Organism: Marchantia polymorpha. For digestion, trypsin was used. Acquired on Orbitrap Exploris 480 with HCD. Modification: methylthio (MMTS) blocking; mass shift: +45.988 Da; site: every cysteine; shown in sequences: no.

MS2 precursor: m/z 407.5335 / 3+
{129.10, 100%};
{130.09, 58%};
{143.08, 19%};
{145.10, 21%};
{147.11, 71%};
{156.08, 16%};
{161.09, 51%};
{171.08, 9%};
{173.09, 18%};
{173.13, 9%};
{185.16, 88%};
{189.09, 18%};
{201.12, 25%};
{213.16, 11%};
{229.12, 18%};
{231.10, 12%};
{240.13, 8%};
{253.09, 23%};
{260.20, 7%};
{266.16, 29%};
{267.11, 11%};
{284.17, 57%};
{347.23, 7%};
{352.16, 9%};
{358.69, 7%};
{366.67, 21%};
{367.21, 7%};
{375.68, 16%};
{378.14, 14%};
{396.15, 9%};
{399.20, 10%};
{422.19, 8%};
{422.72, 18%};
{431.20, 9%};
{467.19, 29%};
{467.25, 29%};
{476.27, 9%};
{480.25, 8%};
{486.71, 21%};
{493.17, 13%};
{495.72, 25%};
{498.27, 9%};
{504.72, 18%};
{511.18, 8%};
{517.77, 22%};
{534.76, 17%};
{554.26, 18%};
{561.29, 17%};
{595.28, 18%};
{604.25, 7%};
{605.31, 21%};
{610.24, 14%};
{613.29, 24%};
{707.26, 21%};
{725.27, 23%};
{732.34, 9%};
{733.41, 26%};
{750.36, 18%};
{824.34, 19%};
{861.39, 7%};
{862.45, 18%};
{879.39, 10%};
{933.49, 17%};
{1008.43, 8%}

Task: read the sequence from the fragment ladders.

Precursor: m/z 407.5335; charge: 3+; neutral mass: 1219.579 Da.

y ladder, read from the C-terminal end, beginning with water plus a proton (19.018):
y1 147.11: +128.09 = K
y2 284.17: +137.06 = H
y3 399.20: +115.03 = D
y4 498.27: +99.07 = V
y5 613.29: +115.02 = D
y6 750.36: +137.07 = H
y7 879.39: +129.03 = E
y8 1008.43: +129.04 = E
How far from the last y ion to MH+? 212.16 = a gap that fits L/I + V (order open)

From these steps alone: {212.16}EEHDVDHK.

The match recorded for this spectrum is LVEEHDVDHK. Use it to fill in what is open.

- LV: calculated 212.152, observed 212.16
The peptide's calculated mass is 1219.583 Da.

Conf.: high
Assigned peaks: y1-H2O = 129.10, y1-NH3 = 130.09, y1 = 147.11, a2 = 185.16, b2 = 213.16, y2-H2O = 266.16, y2 = 284.17, internal-HDV = 352.16, y6-H2O²⁺ = 366.67, y6²⁺ = 375.68, internal-EEH-H2O = 378.14, internal-EEH = 396.15, y3 = 399.20, y7-H2O²⁺ = 431.20, internal-HDVD = 467.19, y4-H2O = 480.25, y8-H2O²⁺ = 495.72, y4 = 498.27, y8²⁺ = 504.72, internal-EEHD = 511.18, y9²⁺ = 554.26, y5-H2O = 595.28, y5 = 613.29, y6-H2O = 732.34, y6 = 750.36, y7-H2O = 861.39, y7 = 879.39, y8 = 1008.43